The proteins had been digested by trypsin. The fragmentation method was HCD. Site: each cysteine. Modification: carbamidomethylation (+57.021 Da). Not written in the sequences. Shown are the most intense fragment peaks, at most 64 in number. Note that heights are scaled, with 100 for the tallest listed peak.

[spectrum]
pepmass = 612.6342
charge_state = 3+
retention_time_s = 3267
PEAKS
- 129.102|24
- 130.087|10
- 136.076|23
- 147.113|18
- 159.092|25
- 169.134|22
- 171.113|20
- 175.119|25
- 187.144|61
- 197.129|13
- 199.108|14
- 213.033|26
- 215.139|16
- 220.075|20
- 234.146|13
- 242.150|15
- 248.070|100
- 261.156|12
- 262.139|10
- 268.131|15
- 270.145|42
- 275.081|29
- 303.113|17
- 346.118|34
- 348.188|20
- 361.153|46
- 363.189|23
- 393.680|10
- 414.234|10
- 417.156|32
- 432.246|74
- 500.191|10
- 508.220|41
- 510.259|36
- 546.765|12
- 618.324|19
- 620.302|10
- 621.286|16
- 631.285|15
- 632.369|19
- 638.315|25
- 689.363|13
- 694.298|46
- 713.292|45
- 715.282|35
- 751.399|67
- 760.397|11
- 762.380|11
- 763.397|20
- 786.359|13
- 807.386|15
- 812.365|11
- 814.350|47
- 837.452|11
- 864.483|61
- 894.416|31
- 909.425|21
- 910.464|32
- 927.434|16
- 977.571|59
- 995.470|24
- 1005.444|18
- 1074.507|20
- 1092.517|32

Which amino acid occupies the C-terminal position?
Lysine, written K.

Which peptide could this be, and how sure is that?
{"TINCAAIPTSLWCSNK": "99%"}

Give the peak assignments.
129.102 [y1-H2O], 130.087 [y1-NH3], 147.113 [y1], 159.092 [imm. W], 187.144 [a2], 197.129 [b2-H2O], 215.139 [b2], 261.156 [y2], 303.113 [internal CAA], 346.118 [internal NCA], 348.188 [y3], 417.156 [internal NCAA], 508.220 [y4], 546.765 [y9(2+)], 631.285 [b6], 694.298 [y5], 807.386 [y6], 894.416 [y7], 995.470 [y8], 1074.507 [y9-H2O], 1092.517 [y9]

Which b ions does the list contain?
b2 and b6.

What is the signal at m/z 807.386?
That peak, m/z 807.386, is y6: the last 6 residues (LWCSNK), charge 1+.

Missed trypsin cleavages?
Missed cleavages: none.

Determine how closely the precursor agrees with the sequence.
With a calculated m/z of 612.6308, the error comes to +5.5 ppm.